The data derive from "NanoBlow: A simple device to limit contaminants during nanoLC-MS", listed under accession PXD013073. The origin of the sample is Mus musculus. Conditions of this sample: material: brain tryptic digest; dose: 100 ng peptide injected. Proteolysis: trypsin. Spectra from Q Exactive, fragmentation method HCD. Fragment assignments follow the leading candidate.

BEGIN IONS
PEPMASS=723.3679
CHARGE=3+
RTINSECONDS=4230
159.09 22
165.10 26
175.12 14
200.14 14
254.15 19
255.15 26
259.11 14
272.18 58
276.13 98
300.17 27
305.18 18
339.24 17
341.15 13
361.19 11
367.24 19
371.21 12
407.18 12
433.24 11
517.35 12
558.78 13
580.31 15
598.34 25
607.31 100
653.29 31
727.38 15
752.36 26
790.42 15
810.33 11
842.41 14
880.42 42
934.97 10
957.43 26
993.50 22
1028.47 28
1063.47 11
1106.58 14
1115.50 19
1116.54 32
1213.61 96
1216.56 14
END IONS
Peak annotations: 272.18 -> y2+, 255.15 -> y2-NH3+, 598.34 -> b11++, 159.09 -> imm W, 842.41 -> b8+, 175.12 -> y1+, 371.21 -> b4+
Sequence: QGKGREEGKPKPEWEC[+57.0215]PR, probability 90%
PTMs: carbamidomethylation on C16; Calculated mass: 2167.0593 Da; Mass error: +10.4 ppm; Explained intensity: 17%; Cleavages seen: 5 of 17; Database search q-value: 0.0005; Organism: Mus musculus